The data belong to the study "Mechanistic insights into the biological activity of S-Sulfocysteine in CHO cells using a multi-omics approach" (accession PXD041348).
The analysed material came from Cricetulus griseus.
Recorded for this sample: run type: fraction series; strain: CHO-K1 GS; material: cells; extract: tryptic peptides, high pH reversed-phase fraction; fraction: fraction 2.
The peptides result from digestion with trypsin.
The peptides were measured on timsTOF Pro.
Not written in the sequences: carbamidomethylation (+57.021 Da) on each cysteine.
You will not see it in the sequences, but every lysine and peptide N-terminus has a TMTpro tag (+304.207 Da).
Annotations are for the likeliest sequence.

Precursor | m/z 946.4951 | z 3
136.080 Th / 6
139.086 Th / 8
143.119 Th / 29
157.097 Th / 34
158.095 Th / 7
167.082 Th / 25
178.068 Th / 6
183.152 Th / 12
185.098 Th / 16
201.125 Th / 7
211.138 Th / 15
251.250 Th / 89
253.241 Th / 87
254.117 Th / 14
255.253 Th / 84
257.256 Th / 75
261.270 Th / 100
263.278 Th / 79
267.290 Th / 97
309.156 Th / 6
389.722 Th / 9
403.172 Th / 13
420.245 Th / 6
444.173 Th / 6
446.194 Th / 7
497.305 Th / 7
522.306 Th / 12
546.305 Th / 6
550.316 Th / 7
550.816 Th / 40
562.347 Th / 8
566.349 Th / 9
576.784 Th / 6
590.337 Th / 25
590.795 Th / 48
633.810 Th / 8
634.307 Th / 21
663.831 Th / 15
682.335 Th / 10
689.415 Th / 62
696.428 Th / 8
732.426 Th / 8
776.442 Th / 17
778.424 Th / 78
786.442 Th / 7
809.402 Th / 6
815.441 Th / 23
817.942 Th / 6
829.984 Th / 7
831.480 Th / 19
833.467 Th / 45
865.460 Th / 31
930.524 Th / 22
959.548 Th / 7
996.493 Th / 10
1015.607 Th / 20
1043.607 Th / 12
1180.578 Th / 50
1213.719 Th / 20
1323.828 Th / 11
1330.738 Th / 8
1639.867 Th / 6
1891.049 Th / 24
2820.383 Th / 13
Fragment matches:
566.349: y(2) +DK
778.424: y(4) +PD
389.722: y(4)++
865.460: y(5) +S
996.493: y(6) +M
1180.578: y(8) +PS
590.795: y(8)++
634.307: y(9)++ +S
420.245: b(1) +D
590.337: b(3) +AV
689.415: b(4) +V
776.442: b(5) +S
833.467: b(6) +G
930.524: b(7) +P
1043.607: b(8) +L
1213.719: b(10) +GI
682.335: y(10)-NH3++
1639.867: b(14)-H2O
562.347: a(3)
1015.607: a(8)
Best hit: DAVVSGPLGIEDISPSMSPDDK 99%
Theoretical neutral mass: 2836.4661 Da
Cleavages seen: 14 of 21
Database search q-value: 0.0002
Precursor neutral mass: 2836.463 Da
Stretches of unproven order: A2-V3, G9-I10, E11-I13, P15-S16, P19-D20, D21-K22